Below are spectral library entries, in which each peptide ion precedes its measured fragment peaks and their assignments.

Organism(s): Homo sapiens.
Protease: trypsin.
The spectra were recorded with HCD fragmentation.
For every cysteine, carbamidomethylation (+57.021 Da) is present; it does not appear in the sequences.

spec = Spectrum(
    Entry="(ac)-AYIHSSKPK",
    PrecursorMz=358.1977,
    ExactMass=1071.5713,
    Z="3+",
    m_z=[86.061, 110.072, 342.195, 129.102, 136.076, 546.325, 249.123, 333.190, 480.269, 84.081, 398.737, 86.097, 244.165, 249.159, 231.113, 245.113, 683.382, 251.150, 389.731, 226.155, 166.061, 277.118, 471.264, 414.213, 143.118, 116.071, 203.118, 459.292, 324.184, 147.113, 440.225, 250.137, 352.194, 528.315, 264.134, 234.123, 225.098, 665.371, 223.155, 178.086],
    I=[999, 439, 426, 379, 367, 299, 296, 277, 249, 238, 229, 226, 219, 207, 177, 177, 161, 161, 130, 120, 105, 101, 101, 91, 80, 68, 68, 67, 63, 61, 61, 60, 59, 56, 55, 52, 51, 48, 48, 46],
    label=["a1", "Imm-H", "y6++", "y1-H2O", "Imm-Y", "y5", "a2", "y6-H2O++", "y8++", "Imm-K-NH3", "y7++", "Imm-L/I", "y2", "", "", "", "y6", "internal IH", "y7-H2O++", "y2-H2O", "", "b2", "y8-H2O++", "internal YIH", "", "", "", "y4", "", "y1", "internal HSSK", "", "precursor-H2O+++", "y5-H2O", "b4++", "", "internal HS", "y6-H2O", "internal IH-CO", ""]
)
Estimated confidence: 0.99

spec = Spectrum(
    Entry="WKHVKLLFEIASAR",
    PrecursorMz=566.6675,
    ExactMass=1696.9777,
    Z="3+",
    m_z=[517.309, 404.225, 793.419, 646.352, 692.409, 298.155, 1147.684, 159.092, 129.102, 237.134, 906.502, 170.060, 209.140, 1019.588, 120.081, 333.188, 315.182, 175.119, 110.072, 231.124, 460.302, 277.118, 365.229, 623.878, 270.159, 574.342, 551.309, 526.824, 233.165, 628.342, 453.291, 132.081, 756.457, 249.123, 1246.744, 199.180, 396.749, 792.487, 591.847, 478.319],
    I=[999, 971, 919, 901, 625, 603, 562, 516, 470, 436, 408, 380, 364, 324, 308, 288, 216, 196, 170, 168, 134, 132, 132, 126, 123, 114, 114, 101, 101, 99, 95, 88, 86, 86, 82, 81, 78, 77, 76, 75],
    label=["y5", "y4", "y7", "y6", "y12++", "b2-NH3", "y10", "Imm-W", "", "internal HV", "y8", "", "internal HV-CO", "y9", "Imm-F", "y3", "b2", "y1", "Imm-H", "", "", "internal FE", "internal KHV", "y11++", "", "y10++", "b4", "b8++", "", "y6-H2O", "b7++", "", "y13++", "internal FE-CO", "y11", "", "b6++", "b6", "", ""]
)
Estimated confidence: 0.99